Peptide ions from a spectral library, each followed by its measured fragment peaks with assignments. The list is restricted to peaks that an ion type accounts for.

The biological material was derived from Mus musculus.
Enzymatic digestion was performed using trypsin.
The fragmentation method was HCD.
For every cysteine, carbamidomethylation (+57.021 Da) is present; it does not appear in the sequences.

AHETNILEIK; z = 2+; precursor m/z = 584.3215
84.0448|17 [immonium E-H2O], 84.0811|34 [immonium K-NH3], 86.0968|70 [immonium L/I], 102.0552|29 [immonium E], 110.0713|51 [immonium H], 129.1021|100 [y1-H2O]
130.0861|26 [y1-NH3], 147.1125|54 [y1], 181.1094|22 [a2], 209.1029|88 [b2], 260.1959|32 [y2], 338.1452|20 [b3]
371.2241|8 [y3-H2O], 389.2328|8 [y3], 502.3153|6 [y4], 540.2853|7 [y9-NH3^2], 548.8030|30 [y9^2], 553.2278|10 [b5]
666.3197|20 [b6], 830.4992|13 [y7], 908.4352|14 [b8], 959.5366|31 [y8]
Posterior probability: 99%

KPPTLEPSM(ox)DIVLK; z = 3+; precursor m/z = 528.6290
129.1022|86 [y1-H2O], 130.0863|43 [y1-NH3], 147.1126|77 [y1], 226.1546|27 [b2], 260.1960|46 [y2], 359.2645|24 [y3]
406.2471|24 [b4-H2O], 409.2435|27 [PPTL internal], 424.2555|38 [b4], 427.7503|24 [y8-CH4SO^2], 441.2313|16 [PTLE internal], 447.1532|22 [PSM(ox)D internal]
450.7440|12 [y8-H2O^2], 459.7515|100 [y8^2], 472.3488|14 [y4], 537.3426|72 [b5], 587.3750|34 [y5], 648.3716|14 [b6-H2O]
659.3068|22 [PSM(ox)DIV internal], 666.3866|92 [b6], 734.4141|24 [y6], 757.4498|26 [y7-CH4SO], 821.4432|45 [y7], 854.4929|35 [y8-CH4SO]
900.4807|11 [y8-H2O], 918.4935|63 [y8]
Posterior probability: 99%